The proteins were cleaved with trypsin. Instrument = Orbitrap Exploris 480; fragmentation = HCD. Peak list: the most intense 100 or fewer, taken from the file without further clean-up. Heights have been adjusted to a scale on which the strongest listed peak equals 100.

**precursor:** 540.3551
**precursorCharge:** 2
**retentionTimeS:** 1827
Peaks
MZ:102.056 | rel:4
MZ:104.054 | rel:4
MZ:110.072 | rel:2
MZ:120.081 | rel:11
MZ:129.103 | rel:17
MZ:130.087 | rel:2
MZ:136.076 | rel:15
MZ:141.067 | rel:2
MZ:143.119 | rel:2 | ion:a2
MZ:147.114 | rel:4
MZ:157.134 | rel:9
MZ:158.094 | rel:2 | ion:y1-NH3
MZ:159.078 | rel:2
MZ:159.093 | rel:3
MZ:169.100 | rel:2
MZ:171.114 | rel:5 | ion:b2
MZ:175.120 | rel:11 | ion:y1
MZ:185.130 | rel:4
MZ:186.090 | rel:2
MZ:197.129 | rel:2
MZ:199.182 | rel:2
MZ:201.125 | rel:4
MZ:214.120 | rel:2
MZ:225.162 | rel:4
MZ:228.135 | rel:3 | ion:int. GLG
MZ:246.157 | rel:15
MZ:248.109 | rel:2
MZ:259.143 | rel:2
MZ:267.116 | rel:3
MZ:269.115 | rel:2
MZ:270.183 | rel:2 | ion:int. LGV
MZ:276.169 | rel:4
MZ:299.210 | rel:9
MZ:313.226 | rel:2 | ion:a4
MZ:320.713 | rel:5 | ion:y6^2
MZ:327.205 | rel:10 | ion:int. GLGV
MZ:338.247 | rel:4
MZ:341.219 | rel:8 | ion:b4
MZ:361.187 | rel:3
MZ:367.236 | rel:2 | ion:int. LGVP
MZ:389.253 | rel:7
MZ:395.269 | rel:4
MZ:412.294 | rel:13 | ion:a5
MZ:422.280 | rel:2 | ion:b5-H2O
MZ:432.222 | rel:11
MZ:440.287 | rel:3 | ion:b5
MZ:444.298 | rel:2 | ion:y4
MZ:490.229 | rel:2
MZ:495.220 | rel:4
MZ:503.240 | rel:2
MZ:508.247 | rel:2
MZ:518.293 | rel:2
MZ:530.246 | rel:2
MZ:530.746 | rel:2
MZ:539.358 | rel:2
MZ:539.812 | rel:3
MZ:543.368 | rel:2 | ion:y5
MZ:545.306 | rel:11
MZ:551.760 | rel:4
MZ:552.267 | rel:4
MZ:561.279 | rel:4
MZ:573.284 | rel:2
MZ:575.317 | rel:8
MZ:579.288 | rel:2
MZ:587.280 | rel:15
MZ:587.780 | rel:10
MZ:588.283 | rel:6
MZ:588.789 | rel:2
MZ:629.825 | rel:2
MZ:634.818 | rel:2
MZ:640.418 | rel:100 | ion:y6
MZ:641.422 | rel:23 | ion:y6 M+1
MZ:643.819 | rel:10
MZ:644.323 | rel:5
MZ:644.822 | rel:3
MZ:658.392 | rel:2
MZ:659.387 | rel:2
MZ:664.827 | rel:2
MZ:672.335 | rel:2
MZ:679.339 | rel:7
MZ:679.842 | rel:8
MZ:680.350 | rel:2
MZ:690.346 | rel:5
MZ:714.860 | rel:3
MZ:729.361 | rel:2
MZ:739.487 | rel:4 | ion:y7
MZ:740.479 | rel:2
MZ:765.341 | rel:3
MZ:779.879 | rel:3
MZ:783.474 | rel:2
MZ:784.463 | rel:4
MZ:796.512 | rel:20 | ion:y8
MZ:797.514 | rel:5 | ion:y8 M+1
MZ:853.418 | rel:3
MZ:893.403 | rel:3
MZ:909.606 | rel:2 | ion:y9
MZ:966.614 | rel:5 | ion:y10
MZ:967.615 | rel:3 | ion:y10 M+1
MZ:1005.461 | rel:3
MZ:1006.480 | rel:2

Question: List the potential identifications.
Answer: {"LGLGVPVAVVR": "99%"}

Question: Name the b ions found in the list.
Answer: b2, b4 and b5.

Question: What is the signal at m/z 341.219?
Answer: Peak m/z 341.219 -> b4: the first 4 residues (LGLG), charge 1+.

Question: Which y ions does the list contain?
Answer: y1, y4, y5, y6, y7, y8, y9 and y10.